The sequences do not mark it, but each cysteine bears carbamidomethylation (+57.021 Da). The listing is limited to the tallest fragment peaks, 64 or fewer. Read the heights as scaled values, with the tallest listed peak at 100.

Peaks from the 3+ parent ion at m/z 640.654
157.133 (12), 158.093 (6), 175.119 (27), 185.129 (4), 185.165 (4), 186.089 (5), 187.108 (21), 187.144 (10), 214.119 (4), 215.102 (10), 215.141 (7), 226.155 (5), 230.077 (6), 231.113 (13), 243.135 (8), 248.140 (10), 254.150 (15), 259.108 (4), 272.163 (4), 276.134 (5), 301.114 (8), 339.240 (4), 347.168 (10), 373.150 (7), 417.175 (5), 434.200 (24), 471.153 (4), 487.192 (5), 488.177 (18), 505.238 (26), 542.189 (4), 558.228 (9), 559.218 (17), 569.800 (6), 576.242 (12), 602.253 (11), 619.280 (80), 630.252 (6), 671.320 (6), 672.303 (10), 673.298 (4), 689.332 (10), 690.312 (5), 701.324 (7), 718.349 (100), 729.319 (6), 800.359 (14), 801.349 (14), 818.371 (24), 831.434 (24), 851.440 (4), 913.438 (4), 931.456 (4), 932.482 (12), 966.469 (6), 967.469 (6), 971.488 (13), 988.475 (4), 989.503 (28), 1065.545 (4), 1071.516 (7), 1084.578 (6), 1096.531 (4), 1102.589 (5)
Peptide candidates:
1. QFNDALELGTIVNASGDR - secure, 99%
Mods: none
Monoisotopic mass: 1918.9385 Da
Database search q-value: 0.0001
Observed mass: 1918.940 Da
Residues whose order the peaks leave open: Q1-F2, N3-A5, G16-D17
Marked peaks:
157.133 12 int(AL-CO)
158.093 6 y1-NH3
175.119 27 y1
185.129 4 int(AL)
185.165 4 unknown
186.089 5 int(NA)
187.108 21 unknown
187.144 10 int(TI-CO)
214.119 4 int(VN)
215.102 10 unknown
215.141 7 int(TI)
226.155 5 unknown
230.077 6 int(ND)
231.113 13 unknown
243.135 8 int(LE)
248.140 10 a2
254.150 15 int(LGT-H2O)
259.108 4 b2-NH3
272.163 4 int(LGT)
276.134 5 b2
301.114 8 int(NDA)
339.240 4 unknown
347.168 10 y3
373.150 7 b3-NH3
417.175 5 y4-NH3
434.200 24 y4
471.153 4 unknown
487.192 5 b4-H2O
488.177 18 b4-NH3
505.238 26 y5
542.189 4 unknown
558.228 9 b5-H2O
559.218 17 b5-NH3
569.800 6 unknown
576.242 12 b5
602.253 11 y6-NH3
619.280 80 y6
630.252 6 unknown
671.320 6 b6-H2O
672.303 10 b6-NH3
673.298 4 unknown
689.332 10 b6
690.312 5 unknown
701.324 7 y7-NH3
718.349 100 y7
729.319 6 unknown
800.359 14 b7-H2O
801.349 14 b7-NH3
818.371 24 b7
831.434 24 y8
851.440 4 unknown
913.438 4 b8-H2O
931.456 4 b8
932.482 12 y9
966.469 6 unknown
967.469 6 unknown
971.488 13 y10-H2O
988.475 4 b9
989.503 28 y10
1065.545 4 unknown
1071.516 7 b10-H2O
1084.578 6 y11-H2O
1096.531 4 unknown
1102.589 5 y11

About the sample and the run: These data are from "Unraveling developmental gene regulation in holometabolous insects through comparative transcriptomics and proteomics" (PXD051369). Origin (species): Bombyx mori. Sample conditions: material: whole animal; time: egg, freshly laid (white); stage: egg. The digestion used trypsin. Measured on Orbitrap Exploris 480 (HCD).